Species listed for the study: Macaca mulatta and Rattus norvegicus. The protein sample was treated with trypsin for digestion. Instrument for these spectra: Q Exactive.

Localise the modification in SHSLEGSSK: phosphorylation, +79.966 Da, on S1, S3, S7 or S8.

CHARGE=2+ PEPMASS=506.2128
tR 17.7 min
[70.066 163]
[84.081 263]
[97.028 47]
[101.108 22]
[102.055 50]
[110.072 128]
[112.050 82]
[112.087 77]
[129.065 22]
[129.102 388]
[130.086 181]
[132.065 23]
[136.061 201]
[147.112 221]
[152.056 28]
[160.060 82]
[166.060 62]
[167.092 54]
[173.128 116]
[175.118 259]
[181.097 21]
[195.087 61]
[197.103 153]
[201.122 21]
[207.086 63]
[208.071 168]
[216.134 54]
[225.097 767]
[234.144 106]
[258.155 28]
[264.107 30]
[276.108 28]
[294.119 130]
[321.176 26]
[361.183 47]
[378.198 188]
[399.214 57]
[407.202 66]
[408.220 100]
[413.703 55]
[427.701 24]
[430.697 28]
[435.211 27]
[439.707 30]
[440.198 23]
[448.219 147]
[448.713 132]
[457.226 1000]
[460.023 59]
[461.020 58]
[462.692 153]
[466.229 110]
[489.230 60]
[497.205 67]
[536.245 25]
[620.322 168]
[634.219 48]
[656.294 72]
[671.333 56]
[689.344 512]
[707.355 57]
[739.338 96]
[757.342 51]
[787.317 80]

The ion evidence from b2 at 225.097, y8 2+ at 462.692 and y7 at 787.317 matches a modified S3 and not a modification on S1. The fragment evidence, y4 at 378.198, y6 at 620.322 and b5 at 634.219, agrees with S3 but not with S7. Judged by y2 at 234.144, y4 at 378.198 and y6 at 620.322, the fit is to S3 and not to S8. The residue carrying it is S3: SHS[Phospho]LEGSSK.

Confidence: 0.99
Labelled peaks:
y1: 147.112
y2: 234.144
y3: 321.176
y4: 378.198
y6: 620.322
y7: 787.317
y8 2+: 462.692
b2: 225.097
b5: 634.219
y1-H2O: 129.102
y1-NH3: 130.086
y2-H2O: 216.134
y5-H2O: 489.230
y7-H3PO4: 689.344
y8-H3PO4 2+: 413.703
b2-H2O: 207.086
b3-H3PO4: 294.119
b4-H3PO4: 407.202
b5-H3PO4: 536.245
a2: 197.103
prec-H3PO4 2+: 457.226
prec-H2O 2+: 497.205
imm(K-NH3): 84.081
imm(K): 101.108
imm(E): 102.055
imm(H): 110.072